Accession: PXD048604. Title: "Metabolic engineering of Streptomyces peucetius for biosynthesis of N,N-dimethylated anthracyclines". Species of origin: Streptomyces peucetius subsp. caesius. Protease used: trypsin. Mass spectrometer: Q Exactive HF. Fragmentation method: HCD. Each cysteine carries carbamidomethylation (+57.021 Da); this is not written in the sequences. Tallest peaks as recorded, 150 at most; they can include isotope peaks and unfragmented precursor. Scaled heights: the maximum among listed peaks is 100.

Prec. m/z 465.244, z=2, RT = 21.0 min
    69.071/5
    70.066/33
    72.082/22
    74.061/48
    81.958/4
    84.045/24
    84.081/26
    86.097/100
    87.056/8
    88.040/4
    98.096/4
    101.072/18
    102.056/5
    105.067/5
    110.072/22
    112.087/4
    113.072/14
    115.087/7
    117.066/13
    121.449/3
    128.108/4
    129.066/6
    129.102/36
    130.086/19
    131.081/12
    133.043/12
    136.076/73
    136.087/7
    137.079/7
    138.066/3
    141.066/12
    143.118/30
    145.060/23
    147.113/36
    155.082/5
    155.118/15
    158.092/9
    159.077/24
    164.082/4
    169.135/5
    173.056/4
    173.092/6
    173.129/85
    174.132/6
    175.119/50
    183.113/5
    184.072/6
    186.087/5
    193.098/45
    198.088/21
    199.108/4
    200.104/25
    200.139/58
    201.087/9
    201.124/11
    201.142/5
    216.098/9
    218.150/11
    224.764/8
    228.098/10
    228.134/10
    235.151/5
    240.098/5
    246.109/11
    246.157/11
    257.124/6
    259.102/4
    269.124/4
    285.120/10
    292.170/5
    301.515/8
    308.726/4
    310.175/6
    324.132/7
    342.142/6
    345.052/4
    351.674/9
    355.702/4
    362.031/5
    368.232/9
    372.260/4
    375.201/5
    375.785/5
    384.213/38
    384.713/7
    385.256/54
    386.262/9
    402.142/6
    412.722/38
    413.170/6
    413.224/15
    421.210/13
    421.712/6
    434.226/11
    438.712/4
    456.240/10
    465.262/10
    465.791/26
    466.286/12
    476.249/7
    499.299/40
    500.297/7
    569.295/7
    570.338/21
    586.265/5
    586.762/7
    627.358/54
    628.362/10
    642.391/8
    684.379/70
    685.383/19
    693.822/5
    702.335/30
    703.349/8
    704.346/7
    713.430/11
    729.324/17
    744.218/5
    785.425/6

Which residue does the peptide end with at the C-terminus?
R, that is, arginine.

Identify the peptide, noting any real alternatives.
1. SGTGGANPLR	99%

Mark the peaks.
70.066 Imm-P, 74.061 Imm-T, 86.097 Imm-L/I, 87.056 Imm-N, 112.087 Imm-R-NH3, 117.066 a2, 145.060 b2, 158.092 y1-NH3, 175.119 y1, 186.087 int(GGA), 198.088 int(GTG-H2O), 216.098 int(GTG), 228.098 b3-H2O, 246.109 b3, 285.120 b4-H2O, 342.142 b5-H2O, 368.232 y3-NH3, 384.213 y8-H2O++, 384.713 y8-H2O++ 13C, 385.256 y3, 386.262 y3 13C, 412.722 y9-H2O++, 413.224 y9-H2O++ 13C, 456.240 prec-H2O++, 499.299 y4, 570.338 y5, 627.358 y6, 628.362 y6 13C, 684.379 y7, 685.383 y7 13C, 785.425 y8

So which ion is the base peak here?
The peak at m/z 86.097 comes from Imm-L/I, that is, the immonium ion of leucine or isoleucine.